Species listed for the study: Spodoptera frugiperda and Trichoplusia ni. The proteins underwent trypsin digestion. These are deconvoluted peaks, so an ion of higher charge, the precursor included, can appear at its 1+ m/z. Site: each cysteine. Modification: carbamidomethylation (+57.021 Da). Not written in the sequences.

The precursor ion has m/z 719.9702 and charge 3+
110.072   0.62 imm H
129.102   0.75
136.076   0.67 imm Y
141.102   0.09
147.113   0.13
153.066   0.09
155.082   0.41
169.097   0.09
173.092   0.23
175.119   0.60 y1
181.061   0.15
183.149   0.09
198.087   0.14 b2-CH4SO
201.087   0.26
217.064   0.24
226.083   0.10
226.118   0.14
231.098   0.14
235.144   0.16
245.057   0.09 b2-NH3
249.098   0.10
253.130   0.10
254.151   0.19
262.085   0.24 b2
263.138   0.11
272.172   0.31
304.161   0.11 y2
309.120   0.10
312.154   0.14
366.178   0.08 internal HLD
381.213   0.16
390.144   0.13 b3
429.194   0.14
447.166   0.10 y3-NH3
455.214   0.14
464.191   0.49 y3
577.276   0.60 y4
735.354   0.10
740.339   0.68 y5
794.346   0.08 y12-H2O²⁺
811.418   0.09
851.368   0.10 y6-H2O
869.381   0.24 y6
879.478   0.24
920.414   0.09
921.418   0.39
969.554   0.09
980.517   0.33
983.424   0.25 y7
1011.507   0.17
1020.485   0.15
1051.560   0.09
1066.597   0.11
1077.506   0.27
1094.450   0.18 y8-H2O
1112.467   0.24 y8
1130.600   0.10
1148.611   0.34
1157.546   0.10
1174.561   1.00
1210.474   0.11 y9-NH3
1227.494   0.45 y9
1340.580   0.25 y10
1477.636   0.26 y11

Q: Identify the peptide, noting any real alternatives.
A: {"M[Oxidation]NQYQHLDENEYLCER": "almost certain"}